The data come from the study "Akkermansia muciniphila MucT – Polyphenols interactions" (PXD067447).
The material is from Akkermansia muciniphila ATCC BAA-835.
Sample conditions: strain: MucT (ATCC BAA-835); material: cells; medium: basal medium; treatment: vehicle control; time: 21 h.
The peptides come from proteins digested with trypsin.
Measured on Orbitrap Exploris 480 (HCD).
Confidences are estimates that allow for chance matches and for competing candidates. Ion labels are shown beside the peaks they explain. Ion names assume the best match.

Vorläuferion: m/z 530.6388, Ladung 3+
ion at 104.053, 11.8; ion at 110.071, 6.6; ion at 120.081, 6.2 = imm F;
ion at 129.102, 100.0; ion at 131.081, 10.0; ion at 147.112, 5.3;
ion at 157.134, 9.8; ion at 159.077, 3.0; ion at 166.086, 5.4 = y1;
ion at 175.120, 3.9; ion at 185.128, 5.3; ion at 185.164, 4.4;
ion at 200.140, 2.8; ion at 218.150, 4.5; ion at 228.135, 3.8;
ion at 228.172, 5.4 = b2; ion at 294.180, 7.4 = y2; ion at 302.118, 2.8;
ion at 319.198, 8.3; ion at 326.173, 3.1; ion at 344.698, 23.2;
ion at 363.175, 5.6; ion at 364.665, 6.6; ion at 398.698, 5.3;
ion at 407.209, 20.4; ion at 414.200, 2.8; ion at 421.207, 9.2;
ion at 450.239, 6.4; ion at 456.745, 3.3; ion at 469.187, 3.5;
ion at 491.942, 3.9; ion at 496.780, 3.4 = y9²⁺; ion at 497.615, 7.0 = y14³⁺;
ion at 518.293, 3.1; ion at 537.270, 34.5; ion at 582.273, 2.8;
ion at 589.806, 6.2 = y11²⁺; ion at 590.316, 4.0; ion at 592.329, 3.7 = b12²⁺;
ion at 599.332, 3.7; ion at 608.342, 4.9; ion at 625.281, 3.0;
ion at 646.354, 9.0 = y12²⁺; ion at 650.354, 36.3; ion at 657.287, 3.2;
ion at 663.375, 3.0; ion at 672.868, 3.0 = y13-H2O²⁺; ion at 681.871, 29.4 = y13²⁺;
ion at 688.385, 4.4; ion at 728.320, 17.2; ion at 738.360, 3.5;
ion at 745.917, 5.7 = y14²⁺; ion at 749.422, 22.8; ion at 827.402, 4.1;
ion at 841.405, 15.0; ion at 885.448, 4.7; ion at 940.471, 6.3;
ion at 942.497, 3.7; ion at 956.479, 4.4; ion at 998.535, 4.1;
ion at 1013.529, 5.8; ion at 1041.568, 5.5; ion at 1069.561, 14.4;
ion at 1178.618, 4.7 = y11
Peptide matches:
1. VKALADAARETGLKF [99%]
Mods: none | Formula: C71H120N20O21 | Precursor error: +0.6 ppm | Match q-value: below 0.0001 | Protein: Large ribosomal subunit protein uL18 (rplR, B2UQM6) | Residues: 106-120 | Species: Akkermansia muciniphila | Order not shown by the fragments: A5-D6, A7-G12
Probably mixed in: MKHMEAIVLSMTAK (3+, m/z 530.61): 147.112 -> y1; 218.150 -> y2; 319.198 -> y3; 450.239 -> y4; 537.270 -> y5; 650.354 -> y6; 657.287 -> b5; 728.320 -> b6; 749.422 -> y7; 841.405 -> b7; 940.471 -> b8